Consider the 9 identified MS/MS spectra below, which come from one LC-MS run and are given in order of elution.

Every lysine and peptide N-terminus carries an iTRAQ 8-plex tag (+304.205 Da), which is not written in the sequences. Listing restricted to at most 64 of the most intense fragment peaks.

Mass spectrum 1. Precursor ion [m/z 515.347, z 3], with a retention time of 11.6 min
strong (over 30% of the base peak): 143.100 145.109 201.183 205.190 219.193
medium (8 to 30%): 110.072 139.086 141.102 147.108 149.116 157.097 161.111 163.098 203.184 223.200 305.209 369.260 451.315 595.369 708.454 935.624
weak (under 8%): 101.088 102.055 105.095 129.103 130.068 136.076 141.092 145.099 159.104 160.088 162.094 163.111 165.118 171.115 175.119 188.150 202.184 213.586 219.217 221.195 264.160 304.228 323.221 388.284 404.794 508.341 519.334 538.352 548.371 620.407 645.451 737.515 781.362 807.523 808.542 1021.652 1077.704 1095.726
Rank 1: KVLAVIHR
P(correct): 90%
Mods: only the fixed ones; Matched intensity: 12%; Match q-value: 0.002
Fragment matches: 110.072 = H immonium; 175.119 = y1; 369.260 = b1++; 595.369 = y5; 708.454 = y6; 737.515 = b1; 807.523 = y7

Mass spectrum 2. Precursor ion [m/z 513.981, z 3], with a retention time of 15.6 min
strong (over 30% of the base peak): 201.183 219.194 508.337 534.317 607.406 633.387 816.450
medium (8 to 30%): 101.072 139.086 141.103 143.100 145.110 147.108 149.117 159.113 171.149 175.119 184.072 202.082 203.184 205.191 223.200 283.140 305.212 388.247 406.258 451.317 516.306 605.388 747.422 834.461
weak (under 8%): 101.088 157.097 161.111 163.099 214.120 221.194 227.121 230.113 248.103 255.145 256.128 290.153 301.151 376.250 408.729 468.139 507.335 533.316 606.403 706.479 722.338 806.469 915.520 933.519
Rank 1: TQVNSVVGK
P(correct): 99%
Mods: only the fixed ones; Matched intensity: 61%; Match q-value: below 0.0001
Fragment matches: 101.072 = Q immonium; 157.097 = int(VG); 184.072 = int(NS-H2O); 202.082 = int(NS); 214.120 = int(VN); 283.140 = int(VNS-H2O); 301.151 = int(VNS); 305.212 = cleaved tag; 388.247 = y5-H2O++; 406.258 = b1; 451.317 = y1; 508.337 = y2; 516.306 = b2-H2O; 534.317 = b2; 605.388 = a3; 607.406 = y3; 633.387 = b3; 706.479 = y4; 747.422 = b4; 806.469 = a5; 816.450 = b5-H2O; 834.461 = b5; 915.520 = b6-H2O; 933.519 = b6

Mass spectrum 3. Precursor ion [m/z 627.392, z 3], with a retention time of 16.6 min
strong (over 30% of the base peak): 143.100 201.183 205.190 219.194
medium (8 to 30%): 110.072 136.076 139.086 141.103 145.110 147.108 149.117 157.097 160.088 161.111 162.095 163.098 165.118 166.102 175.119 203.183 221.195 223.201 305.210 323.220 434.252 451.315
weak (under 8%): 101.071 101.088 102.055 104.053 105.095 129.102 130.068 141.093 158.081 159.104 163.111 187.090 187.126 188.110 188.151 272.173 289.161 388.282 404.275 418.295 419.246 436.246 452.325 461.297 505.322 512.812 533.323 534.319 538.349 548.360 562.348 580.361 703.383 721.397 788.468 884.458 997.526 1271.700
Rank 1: EVSTYIKK
P(correct): 90%
Mods: only the fixed ones; Matched intensity: 14%; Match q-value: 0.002
Fragment matches: 102.055 = E immonium; 136.076 = Y immonium; 305.210 = cleaved tag; 434.252 = b1; 451.315 = y1; 505.322 = a2; 533.323 = b2; 703.383 = b4-H2O; 721.397 = b4; 884.458 = b5

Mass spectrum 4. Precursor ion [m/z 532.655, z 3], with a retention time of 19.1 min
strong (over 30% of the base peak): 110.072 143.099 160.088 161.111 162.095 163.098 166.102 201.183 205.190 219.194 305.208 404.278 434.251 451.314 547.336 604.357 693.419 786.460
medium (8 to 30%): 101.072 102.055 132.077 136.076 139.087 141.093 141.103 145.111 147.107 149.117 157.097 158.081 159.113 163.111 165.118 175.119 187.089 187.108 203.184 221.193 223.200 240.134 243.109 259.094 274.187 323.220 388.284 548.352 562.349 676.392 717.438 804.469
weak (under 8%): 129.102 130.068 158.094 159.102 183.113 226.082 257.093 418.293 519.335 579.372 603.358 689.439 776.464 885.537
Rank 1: ELGLSVNQK
P(correct): 99%
Mods: only the fixed ones; Matched intensity: 35%; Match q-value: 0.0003
Fragment matches: 102.055 = E immonium; 305.208 = cleaved tag; 434.251 = b1; 451.314 = y1; 519.335 = a2; 547.336 = b2; 562.349 = y2-NH3; 579.372 = y2; 604.357 = b3; 676.392 = y3-NH3; 693.419 = y3; 717.438 = b4; 786.460 = b5-H2O; 804.469 = b5

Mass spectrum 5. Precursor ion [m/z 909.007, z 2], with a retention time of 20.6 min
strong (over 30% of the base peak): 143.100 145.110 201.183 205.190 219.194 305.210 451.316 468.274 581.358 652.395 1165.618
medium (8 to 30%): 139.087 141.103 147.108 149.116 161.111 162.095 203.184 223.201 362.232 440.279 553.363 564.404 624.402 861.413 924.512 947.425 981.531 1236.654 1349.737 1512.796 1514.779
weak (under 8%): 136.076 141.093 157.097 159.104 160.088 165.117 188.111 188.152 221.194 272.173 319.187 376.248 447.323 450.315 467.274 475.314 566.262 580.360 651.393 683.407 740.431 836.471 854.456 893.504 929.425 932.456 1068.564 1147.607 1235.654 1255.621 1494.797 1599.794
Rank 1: YLAPSGPSGTMK
P(correct): 99%
Mods: only the fixed ones; Matched intensity: 48%; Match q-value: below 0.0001
Fragment matches: 136.076 = Y immonium; 305.210 = cleaved tag; 440.279 = a1; 451.316 = y1; 468.274 = b1; 553.363 = a2; 581.358 = b2; 624.402 = a3; 652.395 = b3; 683.407 = y3; 740.431 = y4; 836.471 = b5; 893.504 = b6; 924.512 = y6; 981.531 = y7; 1068.564 = y8; 1147.607 = y9-H2O; 1165.618 = y9; 1235.654 = b10; 1236.654 = y10; 1349.737 = y11

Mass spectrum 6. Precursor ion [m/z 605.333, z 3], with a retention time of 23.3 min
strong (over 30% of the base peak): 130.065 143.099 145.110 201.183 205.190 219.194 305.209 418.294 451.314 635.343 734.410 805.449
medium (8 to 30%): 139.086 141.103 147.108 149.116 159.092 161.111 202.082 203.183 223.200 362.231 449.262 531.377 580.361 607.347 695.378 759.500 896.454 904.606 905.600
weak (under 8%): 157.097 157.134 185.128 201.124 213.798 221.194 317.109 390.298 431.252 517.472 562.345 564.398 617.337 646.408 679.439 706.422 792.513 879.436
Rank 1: GSWVALSNDEK
P(correct): 99%
Mods: only the fixed ones; Matched intensity: 39%; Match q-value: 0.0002
Fragment matches: 159.092 = W immonium; 305.209 = cleaved tag; 317.109 = int(SND); 362.231 = b1; 431.252 = b2-H2O; 449.262 = b2; 451.314 = y1; 562.345 = y2-H2O; 580.361 = y2; 607.347 = a3; 617.337 = b3-H2O; 635.343 = b3; 695.378 = y3; 734.410 = b4; 805.449 = b5; 879.436 = y5-NH3; 896.454 = y5

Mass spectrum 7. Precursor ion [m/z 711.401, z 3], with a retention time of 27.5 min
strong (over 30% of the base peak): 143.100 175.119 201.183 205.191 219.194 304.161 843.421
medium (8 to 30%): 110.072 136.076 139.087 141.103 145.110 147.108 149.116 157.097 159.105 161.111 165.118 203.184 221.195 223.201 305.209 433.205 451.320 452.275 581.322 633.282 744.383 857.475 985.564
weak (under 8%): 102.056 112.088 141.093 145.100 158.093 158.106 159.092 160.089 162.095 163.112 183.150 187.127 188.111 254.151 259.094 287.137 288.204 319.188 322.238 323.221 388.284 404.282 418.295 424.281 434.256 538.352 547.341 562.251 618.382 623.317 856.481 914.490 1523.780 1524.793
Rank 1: FEYLKPIAEEER
P(correct): 99%
Mods: only the fixed ones; Matched intensity: 29%; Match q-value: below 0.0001
Fragment matches: 102.056 = E immonium; 112.088 = R-NH3 immonium; 136.076 = Y immonium; 158.093 = y1-NH3; 175.119 = y1; 287.137 = y2-NH3; 304.161 = y2; 424.281 = a1; 433.205 = y3; 452.275 = b1; 562.251 = y4; 581.322 = b2; 633.282 = y5; 744.383 = b3; 843.421 = y7; 857.475 = b4

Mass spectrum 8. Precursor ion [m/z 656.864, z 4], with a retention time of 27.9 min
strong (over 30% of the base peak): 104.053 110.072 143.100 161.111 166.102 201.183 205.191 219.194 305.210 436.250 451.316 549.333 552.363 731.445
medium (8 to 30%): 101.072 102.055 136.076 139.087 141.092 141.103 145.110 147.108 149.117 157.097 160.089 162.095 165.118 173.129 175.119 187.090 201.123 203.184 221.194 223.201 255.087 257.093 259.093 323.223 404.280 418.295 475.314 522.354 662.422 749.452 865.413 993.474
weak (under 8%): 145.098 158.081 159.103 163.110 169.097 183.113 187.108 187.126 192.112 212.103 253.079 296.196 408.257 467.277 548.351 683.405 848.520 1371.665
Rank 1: MLLSVTPNVRPDADQMTK
P(correct): 90%
Mods: only the fixed ones; Matched intensity: 30%; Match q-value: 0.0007
Fragment matches: 101.072 = Q immonium; 104.053 = M immonium; 305.210 = cleaved tag; 408.257 = a1; 436.250 = b1; 451.316 = y1; 549.333 = b2; 552.363 = y2; 662.422 = b3; 683.405 = y3; 731.445 = b4-H2O; 749.452 = b4; 848.520 = b5

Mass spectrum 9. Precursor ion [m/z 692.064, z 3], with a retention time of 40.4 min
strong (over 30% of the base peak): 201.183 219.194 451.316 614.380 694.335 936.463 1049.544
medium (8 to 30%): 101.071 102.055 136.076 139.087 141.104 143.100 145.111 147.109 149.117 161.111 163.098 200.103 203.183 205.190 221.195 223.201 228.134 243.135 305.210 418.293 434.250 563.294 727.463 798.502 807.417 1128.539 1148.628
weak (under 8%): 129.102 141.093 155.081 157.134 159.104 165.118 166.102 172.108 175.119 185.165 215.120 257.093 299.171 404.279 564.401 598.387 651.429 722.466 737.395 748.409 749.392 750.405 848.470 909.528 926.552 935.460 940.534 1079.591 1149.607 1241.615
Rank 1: EEMLEIVQAIYK
P(correct): 99%
Mods: only the fixed ones; Matched intensity: 56%; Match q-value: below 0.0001
Fragment matches: 101.071 = Q immonium; 102.055 = E immonium; 136.076 = Y immonium; 172.108 = int(QA-CO); 200.103 = int(QA); 228.134 = int(VQ); 243.135 = int(LE); 299.171 = int(VQA); 305.210 = cleaved tag; 434.250 = b1; 451.316 = y1; 563.294 = b2; 614.380 = y2; 694.335 = b3; 727.463 = y3; 798.502 = y4; 807.417 = b4; 909.528 = y5-NH3; 926.552 = y5; 936.463 = b5; 1049.544 = b6; 1148.628 = b7

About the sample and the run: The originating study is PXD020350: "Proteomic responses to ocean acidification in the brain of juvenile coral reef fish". Organism: Acanthochromis polyacanthus. Recorded for this sample: material: whole brain; time: juvenile, 5 weeks old; extract: protein, tryptic peptides, SCX fractionated; mixed channels: control and elevated CO2 (short-term, long-term, inter-generational) for sensitive and tolerant parental phenotypes. Proteins were proteolysed with trypsin. Analysis was carried out on Q Exactive HF.